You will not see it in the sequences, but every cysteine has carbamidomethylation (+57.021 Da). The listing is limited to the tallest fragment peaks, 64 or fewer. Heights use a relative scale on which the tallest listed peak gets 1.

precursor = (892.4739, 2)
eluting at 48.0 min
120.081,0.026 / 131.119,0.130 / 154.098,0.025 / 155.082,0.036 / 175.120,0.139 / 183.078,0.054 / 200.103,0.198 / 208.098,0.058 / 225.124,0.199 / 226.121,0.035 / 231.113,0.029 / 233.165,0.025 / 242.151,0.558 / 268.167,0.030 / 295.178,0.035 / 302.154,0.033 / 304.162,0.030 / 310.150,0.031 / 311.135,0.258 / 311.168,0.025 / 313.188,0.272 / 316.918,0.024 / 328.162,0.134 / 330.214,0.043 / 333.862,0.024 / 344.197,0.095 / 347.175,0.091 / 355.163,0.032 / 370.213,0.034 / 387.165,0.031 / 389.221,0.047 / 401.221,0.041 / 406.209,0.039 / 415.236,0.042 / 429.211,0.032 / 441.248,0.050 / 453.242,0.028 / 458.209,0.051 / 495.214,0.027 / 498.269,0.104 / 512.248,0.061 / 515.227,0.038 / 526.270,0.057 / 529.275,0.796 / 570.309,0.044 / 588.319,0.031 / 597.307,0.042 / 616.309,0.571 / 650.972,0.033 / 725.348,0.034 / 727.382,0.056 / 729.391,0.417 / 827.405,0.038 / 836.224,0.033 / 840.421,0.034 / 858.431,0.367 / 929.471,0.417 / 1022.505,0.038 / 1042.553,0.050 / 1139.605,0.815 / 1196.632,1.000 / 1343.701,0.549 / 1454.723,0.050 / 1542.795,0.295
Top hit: IQAQFGPLAQ(deam)LSPQER
Confidence: very high
PTMs: deamidation on Q10; Calculated mass: 1782.9264 Da; Mass error: +3.8 ppm
Marked peaks:
1196.632: y(11)
1139.605: y(10)
529.275: y(4)
616.309: y(5)
242.151: b(2)
1343.701: y(12)
729.391: y(6)
929.471: y(8)
858.431: y(7)
1542.795: y(14)
313.188: b(3)
225.124: b(2)-NH3
200.103: QA internal
175.120: y(1)
328.162: QAQ internal
347.175: AQF internal
512.248: y(4)-NH3
727.382: y(13)-H2O++
441.248: b(4)
1042.553: y(9)
1454.723: y(13)-NH3
570.309: y(10)++
415.236: FGPL internal
155.082: GP internal
295.178: b(3)-H2O
226.121: PQ internal
840.421: y(7)-H2O
302.154: FGP internal
355.163: PQE internal
588.319: b(5)
304.162: y(2)
268.167: GPL internal
120.081: imm(F)

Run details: Sample origin: Homo sapiens. Cleaved with trypsin. Fragmentation | HCD.